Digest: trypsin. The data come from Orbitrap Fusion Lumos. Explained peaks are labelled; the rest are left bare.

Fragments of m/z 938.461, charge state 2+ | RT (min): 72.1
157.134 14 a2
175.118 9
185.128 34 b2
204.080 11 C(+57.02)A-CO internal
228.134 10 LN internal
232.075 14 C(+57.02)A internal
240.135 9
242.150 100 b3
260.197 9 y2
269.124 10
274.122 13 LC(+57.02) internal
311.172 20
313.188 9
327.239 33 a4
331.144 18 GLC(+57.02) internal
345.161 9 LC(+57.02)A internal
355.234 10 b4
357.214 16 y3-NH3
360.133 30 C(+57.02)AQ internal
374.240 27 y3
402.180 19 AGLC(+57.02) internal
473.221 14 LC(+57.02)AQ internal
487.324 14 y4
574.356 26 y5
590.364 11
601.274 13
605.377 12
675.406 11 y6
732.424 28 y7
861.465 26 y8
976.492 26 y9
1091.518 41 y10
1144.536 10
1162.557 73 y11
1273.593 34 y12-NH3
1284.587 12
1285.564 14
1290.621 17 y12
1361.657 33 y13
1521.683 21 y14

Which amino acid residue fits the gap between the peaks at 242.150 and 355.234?
The two peaks differ by 113.084; this matches leucine or isoleucine (L/I), residue mass 113.084.

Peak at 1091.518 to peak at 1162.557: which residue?
That is a gap of 71.039, so it matches alanine (A) (residue mass 71.037).

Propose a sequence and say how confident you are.
LAGLC(+57.02)AQADDEGTSLNIK - very high

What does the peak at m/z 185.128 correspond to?
m/z 185.128 is labelled b2, which refers to the first 2 residues (LA), charge 1+.